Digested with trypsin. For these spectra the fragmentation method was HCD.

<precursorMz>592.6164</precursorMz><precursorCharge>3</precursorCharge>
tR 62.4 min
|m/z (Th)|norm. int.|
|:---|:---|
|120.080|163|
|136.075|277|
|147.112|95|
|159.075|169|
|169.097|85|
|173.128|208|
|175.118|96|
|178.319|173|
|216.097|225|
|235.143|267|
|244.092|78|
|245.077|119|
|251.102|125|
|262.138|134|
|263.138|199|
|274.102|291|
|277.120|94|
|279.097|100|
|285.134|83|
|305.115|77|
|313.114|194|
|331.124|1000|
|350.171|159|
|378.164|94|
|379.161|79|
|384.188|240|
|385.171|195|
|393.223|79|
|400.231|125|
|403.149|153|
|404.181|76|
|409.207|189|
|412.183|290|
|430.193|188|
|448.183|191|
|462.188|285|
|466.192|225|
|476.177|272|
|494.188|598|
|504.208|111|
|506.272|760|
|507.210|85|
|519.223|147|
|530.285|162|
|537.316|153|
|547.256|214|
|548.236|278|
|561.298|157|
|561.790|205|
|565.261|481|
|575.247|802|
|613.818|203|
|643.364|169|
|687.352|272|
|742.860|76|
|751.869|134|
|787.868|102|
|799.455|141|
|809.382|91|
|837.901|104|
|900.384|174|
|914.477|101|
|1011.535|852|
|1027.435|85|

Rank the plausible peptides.
TGDEFSQPDGVLHAFR 99%

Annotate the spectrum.
m/z 175.118: y1 +R
m/z 393.223: y3 +AF
m/z 530.285: y4 +H
m/z 643.364: y5 +L
m/z 799.455: y7 +GV
m/z 400.231: y7(2+)
m/z 914.477: y8 +D
m/z 1011.535: y9 +P
m/z 506.272: y9(2+)
m/z 613.818: y11(2+) +SQ
m/z 687.352: y12(2+) +F
m/z 751.869: y13(2+) +E
m/z 809.382: y14(2+) +D
m/z 837.901: y15(2+) +G
m/z 159.075: b2 +TG
m/z 274.102: b3 +D
m/z 403.149: b4 +E
m/z 561.298: y10-H2O(2+)
m/z 561.790: y10-NH3(2+)
m/z 742.860: y13-H2O(2+)
m/z 120.080: immonium F

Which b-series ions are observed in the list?
b2, b3 and b4.

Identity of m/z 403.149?
The peak at m/z 403.149 is the ion b4, which here means the first 4 residues (TGDE), charge 1+.

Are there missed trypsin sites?
Count: 0.